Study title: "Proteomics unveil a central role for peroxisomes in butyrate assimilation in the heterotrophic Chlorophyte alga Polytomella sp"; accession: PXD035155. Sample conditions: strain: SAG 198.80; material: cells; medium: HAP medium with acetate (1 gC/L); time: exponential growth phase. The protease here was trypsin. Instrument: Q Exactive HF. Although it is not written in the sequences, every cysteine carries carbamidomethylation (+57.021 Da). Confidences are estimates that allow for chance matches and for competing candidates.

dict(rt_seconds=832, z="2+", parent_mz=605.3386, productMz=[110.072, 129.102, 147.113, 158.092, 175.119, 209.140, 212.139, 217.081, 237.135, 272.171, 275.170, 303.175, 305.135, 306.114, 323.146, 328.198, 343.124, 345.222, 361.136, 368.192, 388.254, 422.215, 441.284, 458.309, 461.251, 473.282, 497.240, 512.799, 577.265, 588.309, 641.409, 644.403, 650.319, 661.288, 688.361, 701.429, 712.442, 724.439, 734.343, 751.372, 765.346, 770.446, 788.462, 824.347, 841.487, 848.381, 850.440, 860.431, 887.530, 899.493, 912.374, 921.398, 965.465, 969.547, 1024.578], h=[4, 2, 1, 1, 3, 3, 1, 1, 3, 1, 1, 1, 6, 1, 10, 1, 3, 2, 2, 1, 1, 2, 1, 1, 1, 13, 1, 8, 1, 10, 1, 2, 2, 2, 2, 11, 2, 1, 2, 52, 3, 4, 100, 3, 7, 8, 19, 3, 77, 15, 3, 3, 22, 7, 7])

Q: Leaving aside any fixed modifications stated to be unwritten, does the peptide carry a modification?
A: None to report.

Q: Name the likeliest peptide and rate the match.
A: NAHVSGSVIGIR (99%)

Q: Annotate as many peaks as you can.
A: imm(H) (110.07) | a2 (158.09) | y1 (175.12) | internal HV-CO (209.14) | internal HV (237.14) | b3-H2O (305.14) | b3 (323.15) | y3-NH3 (328.20) | y3 (345.22) | b4 (422.22) | y4-NH3 (441.28) | y4 (458.31) | y10 2+ (512.80) | y6 (644.40) | y7 (701.43) | y8-H2O (770.45) | y8 (788.46) | y9 (887.53) | y10 (1024.58)
Likely interfering peptide: SGTDVYDQGIR (2+, m/z 605.79): b4 (361.14) | y4 (473.28) | y5 (588.31) | y6 (751.37) | y7 (850.44) | y8 (965.47)